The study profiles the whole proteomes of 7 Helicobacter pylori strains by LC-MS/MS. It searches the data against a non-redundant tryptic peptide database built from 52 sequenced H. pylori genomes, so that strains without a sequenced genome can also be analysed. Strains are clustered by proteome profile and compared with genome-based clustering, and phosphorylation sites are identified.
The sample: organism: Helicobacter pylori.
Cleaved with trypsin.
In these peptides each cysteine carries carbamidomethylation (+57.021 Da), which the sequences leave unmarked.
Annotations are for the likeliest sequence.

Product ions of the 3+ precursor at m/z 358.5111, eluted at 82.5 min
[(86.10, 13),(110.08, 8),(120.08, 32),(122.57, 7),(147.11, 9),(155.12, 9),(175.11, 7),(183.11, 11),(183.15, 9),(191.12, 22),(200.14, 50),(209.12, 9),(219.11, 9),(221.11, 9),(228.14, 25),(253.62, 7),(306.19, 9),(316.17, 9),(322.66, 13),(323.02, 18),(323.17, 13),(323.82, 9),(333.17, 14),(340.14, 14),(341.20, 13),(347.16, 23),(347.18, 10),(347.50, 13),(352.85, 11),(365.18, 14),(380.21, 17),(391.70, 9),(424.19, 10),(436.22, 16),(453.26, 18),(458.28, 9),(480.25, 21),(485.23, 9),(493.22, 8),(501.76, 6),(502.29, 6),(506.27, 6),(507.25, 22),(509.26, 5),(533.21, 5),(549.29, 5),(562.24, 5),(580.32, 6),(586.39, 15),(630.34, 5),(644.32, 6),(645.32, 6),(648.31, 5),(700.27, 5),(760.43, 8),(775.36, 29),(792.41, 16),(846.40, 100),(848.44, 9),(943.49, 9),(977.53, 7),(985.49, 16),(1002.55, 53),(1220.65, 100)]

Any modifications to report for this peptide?
Yes. Modification entry: oxidation on M9.

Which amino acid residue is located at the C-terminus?
K (lysine).

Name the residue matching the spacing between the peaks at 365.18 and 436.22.
Delta = 71.04; match: alanine (A) (residue mass 71.04).

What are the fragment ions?
147.11 (y(1)) | 365.18 (y(3)) | 436.22 (y(4)) | 507.25 (y(5)) | 644.32 (y(6)) | 775.36 (y(7)) | 846.40 (y(8)) | 480.25 (y(9)++) | 228.14 (b(2)) | 580.32 (y(6)-CH4SO) | 200.14 (a(2)) | 316.17 (int IAM) | 340.14 (int AMH)

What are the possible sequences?
#1 NIAMHAAAM[Oxidation]K (99%)

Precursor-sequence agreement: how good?
With a calculated m/z of 358.5125, the error comes to -4.0 ppm.

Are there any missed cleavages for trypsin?
No missed cleavages.

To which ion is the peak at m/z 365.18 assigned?
You are looking at y(3) at m/z 365.18, which corresponds to the last 3 residues (AMK), charge 1+.